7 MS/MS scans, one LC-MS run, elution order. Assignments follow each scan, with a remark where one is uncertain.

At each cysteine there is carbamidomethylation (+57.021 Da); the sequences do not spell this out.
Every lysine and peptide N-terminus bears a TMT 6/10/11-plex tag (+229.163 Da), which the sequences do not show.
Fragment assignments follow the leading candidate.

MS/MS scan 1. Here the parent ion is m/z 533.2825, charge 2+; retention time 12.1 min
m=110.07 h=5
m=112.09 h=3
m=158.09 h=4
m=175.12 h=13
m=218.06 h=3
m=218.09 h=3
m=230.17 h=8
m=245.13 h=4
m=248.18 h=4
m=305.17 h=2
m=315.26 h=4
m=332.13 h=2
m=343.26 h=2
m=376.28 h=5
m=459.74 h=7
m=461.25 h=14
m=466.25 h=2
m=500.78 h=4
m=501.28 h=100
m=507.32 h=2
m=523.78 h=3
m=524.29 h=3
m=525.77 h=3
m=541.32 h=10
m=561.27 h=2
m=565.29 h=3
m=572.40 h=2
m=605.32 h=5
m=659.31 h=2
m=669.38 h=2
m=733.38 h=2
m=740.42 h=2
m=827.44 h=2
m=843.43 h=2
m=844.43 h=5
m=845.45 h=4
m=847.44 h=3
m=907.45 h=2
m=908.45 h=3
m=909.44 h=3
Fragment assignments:
175.12: y1
461.25: y4
343.26: b1
605.32: b3
733.38: b4
158.09: y1-NH3
245.13: y2-NH3
659.31: y6-CH4SO
541.32: b3-CH4SO
669.38: b4-CH4SO
740.42: b5-CH4SO
315.26: a1
501.28: precursor-CH4SO 2+
524.29: precursor-H2O 2+
112.09: immonium R-NH3
230.17: whole tag
What it could be:
1) LM[+15.9949]DQASR | 98%
Chemical formula: C40[13C]4H77N12[15N]O15S; Mass error: +1.6 ppm; Order not fixed by the main ion series: M2-D3, A5-S6

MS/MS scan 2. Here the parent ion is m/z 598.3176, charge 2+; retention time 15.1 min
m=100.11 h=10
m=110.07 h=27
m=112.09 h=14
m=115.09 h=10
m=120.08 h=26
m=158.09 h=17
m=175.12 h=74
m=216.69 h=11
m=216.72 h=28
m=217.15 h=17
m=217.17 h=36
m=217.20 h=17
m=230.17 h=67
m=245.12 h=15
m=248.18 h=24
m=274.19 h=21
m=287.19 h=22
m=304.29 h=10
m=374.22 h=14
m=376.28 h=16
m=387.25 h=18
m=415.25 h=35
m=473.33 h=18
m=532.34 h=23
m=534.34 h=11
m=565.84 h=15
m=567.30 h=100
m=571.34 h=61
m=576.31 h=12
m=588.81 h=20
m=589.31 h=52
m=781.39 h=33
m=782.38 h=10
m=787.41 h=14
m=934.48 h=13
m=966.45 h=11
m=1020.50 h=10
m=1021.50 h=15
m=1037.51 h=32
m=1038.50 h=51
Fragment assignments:
175.12: y1
781.39: y7
287.19: b1
415.25: b2
787.41: b6
934.48: b7
158.09: y1-NH3
245.12: y2-NH3
387.25: a2
589.31: precursor-H2O 2+
112.09: immonium R-NH3
120.08: immonium F
230.17: whole tag
What it could be:
1) GQPTSSFSR | 99%
Chemical formula: C48[13C]4H83N14[15N]O17; Mass error: +0.9 ppm; Order not fixed by the main ion series: P3-S6

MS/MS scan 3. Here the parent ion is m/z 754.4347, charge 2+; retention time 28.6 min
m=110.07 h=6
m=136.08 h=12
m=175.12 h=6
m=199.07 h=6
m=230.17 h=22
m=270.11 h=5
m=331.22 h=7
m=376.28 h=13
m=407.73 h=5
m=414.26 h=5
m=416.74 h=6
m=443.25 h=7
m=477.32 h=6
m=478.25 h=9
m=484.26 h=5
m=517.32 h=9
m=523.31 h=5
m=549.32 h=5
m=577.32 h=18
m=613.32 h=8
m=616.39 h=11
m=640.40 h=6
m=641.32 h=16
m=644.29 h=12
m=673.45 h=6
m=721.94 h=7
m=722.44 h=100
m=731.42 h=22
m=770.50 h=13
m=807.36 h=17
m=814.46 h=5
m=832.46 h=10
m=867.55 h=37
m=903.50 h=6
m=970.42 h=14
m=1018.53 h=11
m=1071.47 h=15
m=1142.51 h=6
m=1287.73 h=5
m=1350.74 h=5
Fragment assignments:
376.28: y1
477.32: y2
673.45: y4
770.50: y5
867.55: y6
331.22: b1
478.25: b2
641.32: b3
577.32: b3-CH4SO
613.32: a3
722.44: precursor-CH4SO 2+
136.08: immonium Y
230.17: whole tag
What it could be:
1) TM[+15.9949]YPPPVTK | 99%
Chemical formula: C64[13C]8H116N12[15N]2O18S; Mass error: +1.8 ppm; Order not fixed by the main ion series: P6-V7

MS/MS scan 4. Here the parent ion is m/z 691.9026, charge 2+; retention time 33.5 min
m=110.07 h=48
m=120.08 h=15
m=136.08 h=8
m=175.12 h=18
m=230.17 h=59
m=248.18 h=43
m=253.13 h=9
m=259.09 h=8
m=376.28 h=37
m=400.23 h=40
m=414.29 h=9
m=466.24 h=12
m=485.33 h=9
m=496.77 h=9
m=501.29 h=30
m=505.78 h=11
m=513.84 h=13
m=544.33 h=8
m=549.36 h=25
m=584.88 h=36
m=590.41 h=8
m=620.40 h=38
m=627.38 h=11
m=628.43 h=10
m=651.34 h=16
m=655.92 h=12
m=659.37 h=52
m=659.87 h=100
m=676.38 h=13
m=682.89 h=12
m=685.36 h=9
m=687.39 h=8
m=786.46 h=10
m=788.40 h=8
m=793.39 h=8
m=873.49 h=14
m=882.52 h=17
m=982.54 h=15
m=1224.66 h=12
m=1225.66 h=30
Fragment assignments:
376.28: y1
590.41: y3
882.52: y5
501.29: b3
793.39: b5
682.89: precursor-H2O 2+
136.08: immonium Y
230.17: whole tag
What it could be:
1) GVDYETLK | 90%
Chemical formula: C57[13C]8H105N11[15N]2O19; Mass error: +3.4 ppm; Order not fixed by the main ion series: G1-D3, Y4-E5, T6-L7

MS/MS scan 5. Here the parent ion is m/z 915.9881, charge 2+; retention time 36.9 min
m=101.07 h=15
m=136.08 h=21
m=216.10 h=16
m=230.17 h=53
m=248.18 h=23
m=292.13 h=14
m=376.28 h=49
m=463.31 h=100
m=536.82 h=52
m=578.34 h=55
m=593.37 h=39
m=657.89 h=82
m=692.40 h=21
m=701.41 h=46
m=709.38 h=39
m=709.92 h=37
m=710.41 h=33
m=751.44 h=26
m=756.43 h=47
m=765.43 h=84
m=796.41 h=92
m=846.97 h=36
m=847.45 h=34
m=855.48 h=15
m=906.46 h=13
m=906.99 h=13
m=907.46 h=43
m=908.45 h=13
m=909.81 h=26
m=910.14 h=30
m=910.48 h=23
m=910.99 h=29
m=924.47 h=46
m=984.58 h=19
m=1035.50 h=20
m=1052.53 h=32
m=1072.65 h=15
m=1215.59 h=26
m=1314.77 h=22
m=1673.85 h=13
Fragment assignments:
376.28: y1
984.58: y6
906.99: precursor-H2O 2+
907.46: precursor-NH3 2+
101.07: immonium Q
136.08: immonium Y
230.17: whole tag
What it could be:
1) TNTGEDGQYFLK | 60%
Another precursor seems to contribute: KINEELESQYQQSMDSK, 3+, precursor 915.49. Ions: y2 463.31, y3 578.34, y4 709.38, y5 796.41, y6 924.47, y7 1052.53, b5 1072.65, y8 1215.59, b7 1314.77

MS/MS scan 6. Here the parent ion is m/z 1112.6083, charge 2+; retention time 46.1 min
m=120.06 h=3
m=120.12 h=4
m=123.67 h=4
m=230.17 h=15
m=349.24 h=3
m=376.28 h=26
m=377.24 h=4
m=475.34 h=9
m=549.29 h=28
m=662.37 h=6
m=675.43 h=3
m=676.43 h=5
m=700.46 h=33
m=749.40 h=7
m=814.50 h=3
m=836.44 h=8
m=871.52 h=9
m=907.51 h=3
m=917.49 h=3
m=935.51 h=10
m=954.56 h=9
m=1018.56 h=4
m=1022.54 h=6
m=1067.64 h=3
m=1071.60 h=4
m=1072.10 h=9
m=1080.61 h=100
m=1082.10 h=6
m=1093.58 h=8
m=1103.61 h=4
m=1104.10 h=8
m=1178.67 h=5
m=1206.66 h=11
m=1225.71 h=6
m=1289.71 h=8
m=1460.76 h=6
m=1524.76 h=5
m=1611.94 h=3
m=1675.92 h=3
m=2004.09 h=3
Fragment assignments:
376.28: y1
475.34: y2
700.46: y4
814.50: y5
871.52: y6
1018.56: y7
1289.71: y10
1675.92: y14
377.24: b1
549.29: b3
662.37: b4
749.40: b5
836.44: b6
935.51: b7
1022.54: b8
1093.58: b9
1206.66: b10
1524.76: b13
954.56: y7-CH4SO
1067.64: y8-CH4SO
1225.71: y10-CH4SO
1611.94: y14-CH4SO
917.49: b7-H2O
1460.76: b13-CH4SO
349.24: a1
907.51: a7
1178.67: a10
1080.61: precursor-CH4SO 2+
1103.61: precursor-H2O 2+
1104.10: precursor-NH3 2+
230.17: whole tag
What it could be:
1) FGDLSSVSAIM[+15.9949]GNPQVK | 99%
Chemical formula: C92[13C]8H164N22[15N]2O30S; Mass error: +2.0 ppm; Order not fixed by the main ion series: G2-D3, P14-Q15

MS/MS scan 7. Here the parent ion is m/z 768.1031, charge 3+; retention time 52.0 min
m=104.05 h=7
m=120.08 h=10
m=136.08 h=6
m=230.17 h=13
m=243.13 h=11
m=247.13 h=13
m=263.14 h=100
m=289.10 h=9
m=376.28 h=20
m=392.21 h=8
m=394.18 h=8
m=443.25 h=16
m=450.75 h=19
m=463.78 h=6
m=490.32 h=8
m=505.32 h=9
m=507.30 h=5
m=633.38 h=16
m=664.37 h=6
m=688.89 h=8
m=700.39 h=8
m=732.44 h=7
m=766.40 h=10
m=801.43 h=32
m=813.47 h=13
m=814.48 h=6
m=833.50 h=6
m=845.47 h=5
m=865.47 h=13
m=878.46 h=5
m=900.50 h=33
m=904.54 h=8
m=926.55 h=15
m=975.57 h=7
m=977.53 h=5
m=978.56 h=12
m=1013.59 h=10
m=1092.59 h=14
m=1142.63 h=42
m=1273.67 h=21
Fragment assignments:
376.28: y1
505.32: y2
633.38: y3
732.44: y4
833.50: y5
904.54: y6
975.57: y7
700.39: b5
813.47: b6
926.55: b7
230.17: whole tag
What it could be:
1) LDNGALLCQLAATVQEK | 99%
Chemical formula: C94[13C]8H174N24[15N]2O31S; Mass error: +4.6 ppm; Order not fixed by the main ion series: L1-A5, C8-L10

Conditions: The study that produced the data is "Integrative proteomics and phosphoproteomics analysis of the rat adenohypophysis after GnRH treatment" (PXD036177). Sample source (organism): Rattus norvegicus. Experimental condition: material: adenohypophysis; multiplexed conditions: negative control and GnRH (gonadorelin) treated. Protease for the digest: trypsin. The spectra come from Q Exactive HF, and fragmentation was by HCD.